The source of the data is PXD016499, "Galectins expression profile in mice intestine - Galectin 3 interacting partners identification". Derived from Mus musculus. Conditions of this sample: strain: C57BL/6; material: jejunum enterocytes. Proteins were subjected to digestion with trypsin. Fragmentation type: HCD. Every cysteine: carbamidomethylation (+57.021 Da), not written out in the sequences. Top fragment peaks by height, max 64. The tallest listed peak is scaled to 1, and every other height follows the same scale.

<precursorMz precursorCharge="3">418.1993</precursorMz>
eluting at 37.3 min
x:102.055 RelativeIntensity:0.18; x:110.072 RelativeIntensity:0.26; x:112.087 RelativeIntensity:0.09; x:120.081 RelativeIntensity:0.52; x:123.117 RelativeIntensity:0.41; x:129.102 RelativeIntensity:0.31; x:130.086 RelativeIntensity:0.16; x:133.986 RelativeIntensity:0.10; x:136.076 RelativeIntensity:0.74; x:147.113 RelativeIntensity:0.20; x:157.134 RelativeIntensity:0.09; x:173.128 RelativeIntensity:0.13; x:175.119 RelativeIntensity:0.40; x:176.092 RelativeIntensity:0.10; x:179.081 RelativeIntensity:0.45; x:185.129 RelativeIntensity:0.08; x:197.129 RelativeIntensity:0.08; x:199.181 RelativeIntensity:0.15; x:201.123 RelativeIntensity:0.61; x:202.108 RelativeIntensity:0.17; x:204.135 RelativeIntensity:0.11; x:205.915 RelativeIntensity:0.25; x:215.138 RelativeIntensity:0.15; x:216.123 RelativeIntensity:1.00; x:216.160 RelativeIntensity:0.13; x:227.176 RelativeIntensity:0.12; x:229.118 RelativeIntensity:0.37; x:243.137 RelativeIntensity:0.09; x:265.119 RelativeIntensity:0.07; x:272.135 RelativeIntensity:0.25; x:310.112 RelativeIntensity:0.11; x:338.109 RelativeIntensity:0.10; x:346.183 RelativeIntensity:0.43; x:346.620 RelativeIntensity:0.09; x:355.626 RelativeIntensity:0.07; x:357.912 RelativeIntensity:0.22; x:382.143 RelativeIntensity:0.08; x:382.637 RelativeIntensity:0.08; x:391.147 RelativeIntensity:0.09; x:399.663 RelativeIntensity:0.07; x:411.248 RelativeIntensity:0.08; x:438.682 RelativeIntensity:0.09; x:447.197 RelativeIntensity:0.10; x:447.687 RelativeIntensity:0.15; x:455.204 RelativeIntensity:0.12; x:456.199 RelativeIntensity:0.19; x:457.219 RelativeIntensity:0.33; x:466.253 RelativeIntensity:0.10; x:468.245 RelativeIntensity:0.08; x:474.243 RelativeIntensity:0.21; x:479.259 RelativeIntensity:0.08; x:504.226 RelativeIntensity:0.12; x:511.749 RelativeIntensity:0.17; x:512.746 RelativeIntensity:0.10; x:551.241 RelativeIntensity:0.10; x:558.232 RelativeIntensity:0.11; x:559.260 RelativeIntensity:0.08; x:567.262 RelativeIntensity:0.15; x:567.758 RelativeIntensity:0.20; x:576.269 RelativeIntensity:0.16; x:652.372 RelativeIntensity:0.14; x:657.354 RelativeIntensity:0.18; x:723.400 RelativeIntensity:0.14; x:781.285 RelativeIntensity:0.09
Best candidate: VEIIANDQGNR, carrying an aluminium ion in place of three protons (+23.958 Da) at an undetermined site - 90%
Ion assignments:
201.123,a2
346.183,y3
175.119,y1
229.118,b2
457.219,y4-NH3
272.135,y2-NH3
474.243,y4
456.199,y8++
102.055,imm(E)
447.687,y8-NH3++
504.226,y9-NH3++
447.197,y8-H2O++
512.746,y9++
781.285,y7-NH3
391.147,y7-NH3++
112.087,imm(R-NH3)
355.626,y6-NH3++
399.663,y7++